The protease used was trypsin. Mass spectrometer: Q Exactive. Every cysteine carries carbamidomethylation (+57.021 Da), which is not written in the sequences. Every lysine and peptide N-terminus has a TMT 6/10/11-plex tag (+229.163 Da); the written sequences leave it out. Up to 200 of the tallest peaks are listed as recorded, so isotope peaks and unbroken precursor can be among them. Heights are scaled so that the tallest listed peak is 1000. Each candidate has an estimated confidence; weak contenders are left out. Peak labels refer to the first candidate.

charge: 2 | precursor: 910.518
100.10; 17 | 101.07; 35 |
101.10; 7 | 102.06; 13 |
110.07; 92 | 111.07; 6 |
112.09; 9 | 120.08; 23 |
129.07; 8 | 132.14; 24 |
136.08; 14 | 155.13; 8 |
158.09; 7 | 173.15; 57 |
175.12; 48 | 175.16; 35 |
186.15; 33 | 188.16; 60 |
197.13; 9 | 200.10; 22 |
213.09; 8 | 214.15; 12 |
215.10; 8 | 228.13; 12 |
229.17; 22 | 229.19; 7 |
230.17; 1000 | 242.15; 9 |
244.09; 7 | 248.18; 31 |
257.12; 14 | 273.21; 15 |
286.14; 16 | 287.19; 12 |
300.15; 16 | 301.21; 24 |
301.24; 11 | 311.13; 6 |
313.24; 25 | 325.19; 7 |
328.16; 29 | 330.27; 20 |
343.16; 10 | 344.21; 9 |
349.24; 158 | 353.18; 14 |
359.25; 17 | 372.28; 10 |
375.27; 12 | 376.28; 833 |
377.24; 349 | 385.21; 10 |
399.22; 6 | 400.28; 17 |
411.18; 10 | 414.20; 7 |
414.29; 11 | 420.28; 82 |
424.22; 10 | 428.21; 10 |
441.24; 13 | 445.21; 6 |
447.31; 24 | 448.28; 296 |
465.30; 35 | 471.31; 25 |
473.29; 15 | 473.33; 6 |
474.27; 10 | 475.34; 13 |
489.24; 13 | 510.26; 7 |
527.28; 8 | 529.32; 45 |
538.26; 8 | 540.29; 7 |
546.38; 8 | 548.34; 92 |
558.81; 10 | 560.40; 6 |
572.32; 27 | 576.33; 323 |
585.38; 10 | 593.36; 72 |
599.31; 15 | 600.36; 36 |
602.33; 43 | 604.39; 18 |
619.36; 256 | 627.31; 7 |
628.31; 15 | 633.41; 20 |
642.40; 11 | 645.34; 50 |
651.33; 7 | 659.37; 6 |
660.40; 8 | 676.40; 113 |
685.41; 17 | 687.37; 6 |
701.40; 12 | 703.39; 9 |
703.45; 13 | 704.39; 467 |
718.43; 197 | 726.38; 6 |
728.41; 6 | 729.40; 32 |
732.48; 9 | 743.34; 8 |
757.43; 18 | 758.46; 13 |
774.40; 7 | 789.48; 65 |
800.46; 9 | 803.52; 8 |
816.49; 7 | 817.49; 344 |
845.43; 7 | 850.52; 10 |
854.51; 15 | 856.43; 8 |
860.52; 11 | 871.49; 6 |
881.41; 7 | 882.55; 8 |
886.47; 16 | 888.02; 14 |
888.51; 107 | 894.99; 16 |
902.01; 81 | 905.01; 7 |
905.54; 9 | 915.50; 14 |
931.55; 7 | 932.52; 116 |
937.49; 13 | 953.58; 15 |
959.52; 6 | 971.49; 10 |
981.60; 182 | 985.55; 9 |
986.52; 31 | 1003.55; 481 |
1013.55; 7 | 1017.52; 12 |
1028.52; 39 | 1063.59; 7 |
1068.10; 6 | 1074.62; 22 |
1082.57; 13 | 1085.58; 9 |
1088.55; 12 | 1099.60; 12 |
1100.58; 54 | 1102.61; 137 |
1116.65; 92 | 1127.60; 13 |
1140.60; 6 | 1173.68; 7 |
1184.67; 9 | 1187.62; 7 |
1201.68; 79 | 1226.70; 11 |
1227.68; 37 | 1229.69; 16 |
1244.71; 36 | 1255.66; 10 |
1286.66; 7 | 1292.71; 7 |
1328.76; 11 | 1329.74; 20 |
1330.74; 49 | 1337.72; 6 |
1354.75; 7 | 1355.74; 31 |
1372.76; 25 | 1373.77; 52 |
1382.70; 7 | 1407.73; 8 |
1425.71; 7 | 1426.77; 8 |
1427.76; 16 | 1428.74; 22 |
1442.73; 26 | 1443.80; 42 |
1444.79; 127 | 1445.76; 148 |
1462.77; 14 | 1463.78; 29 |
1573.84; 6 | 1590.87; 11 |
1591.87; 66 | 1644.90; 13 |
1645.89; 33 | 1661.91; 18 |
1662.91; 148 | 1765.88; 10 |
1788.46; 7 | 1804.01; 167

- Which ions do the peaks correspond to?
  immonium Q = 101.07 | immonium F = 120.08 | int. AQ = 200.10 | int. QI-CO = 214.15 | int. DV = 215.10 | int. VQ = 228.13 | cleaved tag = 230.17 | int. QI = 242.15 | int. QD = 244.09 | int. QQ = 257.12 | int. ADV = 286.14 | int. IAD = 300.15 | int. AQQ = 328.16 | int. VQD = 343.16 | a(1)+ = 349.24 | y(1)-NH3+ = 359.25 | y(1)+ = 376.28 | b(1)+ = 377.24 | int. ADVV = 385.21 | int. IADV = 399.22 | a(2)+ = 420.28 | int. QIAD = 428.21 | int. AQQI = 441.24 | b(2)+ = 448.28 | y(2)-H2O+ = 473.29 | y(2)-NH3+ = 474.27 | a(3)+ = 548.34 | b(3)+ = 576.33 | y(3)-NH3+ = 602.33 | y(3)+ = 619.36 | a(4)+ = 676.40 | b(4)-NH3+ = 687.37 | y(4)-NH3+ = 701.40 | b(4)+ = 704.39 | y(4)+ = 718.43 | a(6)+ = 860.52 | b(6)-NH3+ = 871.49 | b(6)+ = 888.51 | precursor-NH3++ = 902.01 | y(6)-NH3+ = 915.50 | y(6)+ = 932.52 | b(7)-NH3+ = 986.52 | b(7)+ = 1003.55 | a(8)+ = 1074.62 | b(8)-NH3+ = 1085.58 | b(8)+ = 1102.61 | y(8)+ = 1116.65 | a(9)+ = 1173.68 | b(9)+ = 1201.68 | y(9)-H2O+ = 1226.70 | y(9)-NH3+ = 1227.68 | y(9)+ = 1244.71 | b(10)+ = 1329.74 | y(10)-H2O+ = 1354.75 | y(10)-NH3+ = 1355.74 | y(10)+ = 1372.76 | y(11)+ = 1443.80

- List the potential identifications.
  FAQQIADVVQDK
Posterior probability: 98%
Competing matches: n/a

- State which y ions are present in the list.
  y1, y3, y4, y6, y8, y9, y10 and y11.

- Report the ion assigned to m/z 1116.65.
  The signal at m/z 1116.65 is annotated y(8)+: the last 8 residues (IADVVQDK), charge 1+.

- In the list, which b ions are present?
  b1, b2, b3, b4, b6, b7, b8, b9 and b10.

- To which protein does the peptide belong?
  Phosphoglucosamine mutase (glmM, P65704), residues 435 to 446.